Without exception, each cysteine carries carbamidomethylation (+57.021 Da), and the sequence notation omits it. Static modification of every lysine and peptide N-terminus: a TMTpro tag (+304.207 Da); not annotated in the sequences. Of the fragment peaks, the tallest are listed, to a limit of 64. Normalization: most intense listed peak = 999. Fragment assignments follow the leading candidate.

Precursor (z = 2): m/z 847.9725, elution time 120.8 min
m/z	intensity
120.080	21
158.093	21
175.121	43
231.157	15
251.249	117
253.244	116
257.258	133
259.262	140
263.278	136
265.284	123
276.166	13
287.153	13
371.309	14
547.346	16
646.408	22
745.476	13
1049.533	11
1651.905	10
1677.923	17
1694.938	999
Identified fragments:
175.121: y1 +R
276.166: y2 +T
1049.533: y9
646.408: b3 +ELV
745.476: b4 +V
158.093: y1-NH3
1694.938: parent
120.080: imm(F)
Best hit: ELVVNQLGFDTR
Confidence in the match: 90%
PTMs: only the fixed ones
Chemical formula: C69[13C]7H124N18[15N]2O23
Theoretical neutral mass: 1693.9324 Da
Precursor error: -1.1 ppm
Share of listed intensity explained: 57%
Measured neutral mass: 1693.930 Da
Order taken from the database: E1-V3, N5-D10

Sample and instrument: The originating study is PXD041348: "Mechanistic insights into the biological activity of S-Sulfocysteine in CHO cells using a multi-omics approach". Sample source (organism): Cricetulus griseus. Experimental condition: run type: fraction series; strain: CHO-K1 GS; material: cells; extract: tryptic peptides, high pH reversed-phase fraction; fraction: fraction 3. enzyme=trypsin. Mass spectrometer used: timsTOF Pro.